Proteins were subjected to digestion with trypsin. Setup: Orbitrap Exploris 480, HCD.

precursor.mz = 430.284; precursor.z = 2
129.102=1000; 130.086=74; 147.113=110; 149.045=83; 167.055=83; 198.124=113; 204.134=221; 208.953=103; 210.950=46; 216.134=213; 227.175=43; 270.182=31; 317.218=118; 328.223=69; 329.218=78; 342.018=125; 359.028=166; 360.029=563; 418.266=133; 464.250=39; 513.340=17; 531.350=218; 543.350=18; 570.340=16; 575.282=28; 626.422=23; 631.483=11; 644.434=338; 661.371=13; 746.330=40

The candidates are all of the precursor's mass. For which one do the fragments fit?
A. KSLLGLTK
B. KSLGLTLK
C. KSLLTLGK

Answer: C
The number of matched b and y ions is 6 for A, 5 for B and 9 for C.

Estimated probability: 98%
Annotation: 147.113 = y1, 204.134 = y2, 317.218 = y3, 418.266 = y4, 531.350 = y5, 644.434 = y6, 216.134 = b2, 329.218 = b3, 543.350 = b5, 129.102 = y1-H2O, 130.086 = y1-NH3, 513.340 = y5-H2O, 626.422 = y6-H2O, 198.124 = b2-H2O, 227.175 = internal-LL, 328.223 = internal-LLT